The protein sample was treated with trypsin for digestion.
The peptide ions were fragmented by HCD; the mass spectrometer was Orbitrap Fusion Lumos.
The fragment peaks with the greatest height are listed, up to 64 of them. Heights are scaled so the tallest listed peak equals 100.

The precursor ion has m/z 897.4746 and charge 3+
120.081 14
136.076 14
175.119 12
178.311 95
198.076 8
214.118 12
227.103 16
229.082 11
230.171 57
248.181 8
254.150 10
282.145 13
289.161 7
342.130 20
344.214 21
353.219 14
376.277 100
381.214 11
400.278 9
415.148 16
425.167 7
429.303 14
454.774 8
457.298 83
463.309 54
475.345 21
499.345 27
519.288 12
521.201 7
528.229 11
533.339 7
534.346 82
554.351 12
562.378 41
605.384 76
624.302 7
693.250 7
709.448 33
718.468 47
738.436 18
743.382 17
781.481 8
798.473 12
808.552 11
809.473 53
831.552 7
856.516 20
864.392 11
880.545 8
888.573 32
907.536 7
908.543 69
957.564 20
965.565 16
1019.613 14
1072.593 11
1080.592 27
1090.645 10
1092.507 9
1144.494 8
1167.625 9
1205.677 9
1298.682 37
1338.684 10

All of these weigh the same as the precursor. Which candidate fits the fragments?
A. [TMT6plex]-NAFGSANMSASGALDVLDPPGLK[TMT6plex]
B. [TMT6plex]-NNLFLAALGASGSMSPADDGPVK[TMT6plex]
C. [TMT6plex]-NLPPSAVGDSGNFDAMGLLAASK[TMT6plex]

[TMT6plex]-NLPPSAVGDSGNFDAMGLLAASK[TMT6plex], option C. The b and y ions that match come to 3 for A, 3 for B and 20 for C.

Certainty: 0.90
Peaks accounted for: 120.081 [Imm-F], 230.171 [whole tag], 282.145 [int(PPS)], 344.214 [b1+], 376.277 [y1+], 429.303 [a2+], 457.298 [b2+], 463.309 [y2+], 534.346 [y3+], 554.351 [b3+], 605.384 [y4+], 718.468 [y5+], 738.436 [b5+], 781.481 [a6+], 809.473 [b6+], 831.552 [y6+], 880.545 [a7+], 888.573 [y7+], 908.543 [b7+], 965.565 [b8+], 1019.613 [y8+], 1080.592 [b9+], 1090.645 [y9+], 1167.625 [b10+], 1205.677 [y10+], 1338.684 [b12+]